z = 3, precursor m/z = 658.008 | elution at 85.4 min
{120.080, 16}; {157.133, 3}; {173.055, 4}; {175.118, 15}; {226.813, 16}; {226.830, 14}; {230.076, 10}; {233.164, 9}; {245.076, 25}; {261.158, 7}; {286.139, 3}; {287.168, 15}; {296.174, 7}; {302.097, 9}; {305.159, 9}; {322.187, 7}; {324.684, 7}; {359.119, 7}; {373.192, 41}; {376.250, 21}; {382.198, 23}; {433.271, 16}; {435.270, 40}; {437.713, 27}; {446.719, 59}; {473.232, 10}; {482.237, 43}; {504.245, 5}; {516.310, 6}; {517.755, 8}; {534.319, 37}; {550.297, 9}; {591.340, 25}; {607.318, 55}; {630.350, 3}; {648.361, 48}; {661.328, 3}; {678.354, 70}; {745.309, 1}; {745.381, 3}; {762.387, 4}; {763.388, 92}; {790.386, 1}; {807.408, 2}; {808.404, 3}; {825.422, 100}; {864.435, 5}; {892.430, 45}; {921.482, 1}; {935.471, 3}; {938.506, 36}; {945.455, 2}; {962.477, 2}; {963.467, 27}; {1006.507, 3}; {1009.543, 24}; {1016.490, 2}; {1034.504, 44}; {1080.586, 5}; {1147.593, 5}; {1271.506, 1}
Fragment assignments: 825.422 y7 | 763.388 b6 | 678.354 y6 | 607.318 y5 | 648.361 b5 | 892.430 b7 | 1034.504 b9 | 435.270 y3 | 534.319 b3 | 938.506 y8 | 963.467 b8 | 245.076 int(DE) | 591.340 b4 | 1009.543 y9 | 376.250 b1 | 433.271 b2 | 120.080 imm. F | 175.118 y1 | 230.076 int(GGD) | 233.164 int(LF-CO) | 302.097 int(GDE) | 550.297 y4 | 305.159 y2-NH3 | 322.187 y2 | 359.119 int(GGDE) | 261.158 int(LF) | 516.310 b3-H2O | 1080.586 y10 | 1147.593 b10 | 864.435 a7 | 173.055 int(GD) | 935.471 a8 | 286.139 int(GDL) | 1006.507 a9 | 745.381 b6-H2O | 661.328 y6-NH3 | 630.350 b5-H2O | 808.404 y7-NH3 | 945.455 b8-H2O | 1016.490 b9-H2O | 807.408 y7-H2O | 921.482 y8-NH3
Best candidate: (tmtpro)-AGTGGDEAALFAGDLFR
Chance of being right: 0.99
Modified residues: a TMTpro tag on the N-terminus
Calculated mass: 1971.0022 Da
Share of listed intensity explained: 75%
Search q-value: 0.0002

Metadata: Digest: trypsin. Instrument for these spectra: Orbitrap Fusion Lumos.